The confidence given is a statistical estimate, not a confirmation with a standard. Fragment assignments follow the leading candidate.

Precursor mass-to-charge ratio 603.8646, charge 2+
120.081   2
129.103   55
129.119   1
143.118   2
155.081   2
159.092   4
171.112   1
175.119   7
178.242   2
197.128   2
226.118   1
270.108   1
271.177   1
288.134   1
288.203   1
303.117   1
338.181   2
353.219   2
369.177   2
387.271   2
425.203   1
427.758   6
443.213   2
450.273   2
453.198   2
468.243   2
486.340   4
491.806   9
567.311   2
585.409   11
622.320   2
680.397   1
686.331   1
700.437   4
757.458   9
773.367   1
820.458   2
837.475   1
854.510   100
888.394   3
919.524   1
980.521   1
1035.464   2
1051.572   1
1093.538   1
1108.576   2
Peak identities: 175.119 -> y(1) +R, 288.203 -> y(2) +I, 387.271 -> y(3) +V, 486.340 -> y(4) +V, 585.409 -> y(5) +V, 700.437 -> y(6) +D, 757.458 -> y(7) +G, 854.510 -> y(8) +P, 427.758 -> y(8) 2+, 491.806 -> y(9) 2+ +K, 353.219 -> b(3) +(pyro)-QIK, 450.273 -> b(4) +P, 622.320 -> b(6) +GD, 820.458 -> b(8) +VV, 919.524 -> b(9) +V, 271.177 -> y(2)-NH3, 197.128 -> a(2), 155.081 -> internal PG, 270.108 -> internal PGD, 369.177 -> internal PGDV, 468.243 -> internal PGDVV, 567.311 -> internal PGDVVV
First choice: (pyro)-QIKPGDVVVIR
Conf.: 0.99
Modifications: cyclisation to pyroglutamate on the N-terminus
Elemental formula: C55H95N15O15
Precursor mass error: +1.2 ppm
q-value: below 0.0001
Stretches of unproven order: Q1-I2

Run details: The biological material was derived from Moorella thermoacetica ATCC 39073. Sample conditions: strain: ATCC 39073. Proteins were cut into peptides with trypsin. How were the spectra acquired? On Orbitrap Fusion Lumos, using HCD.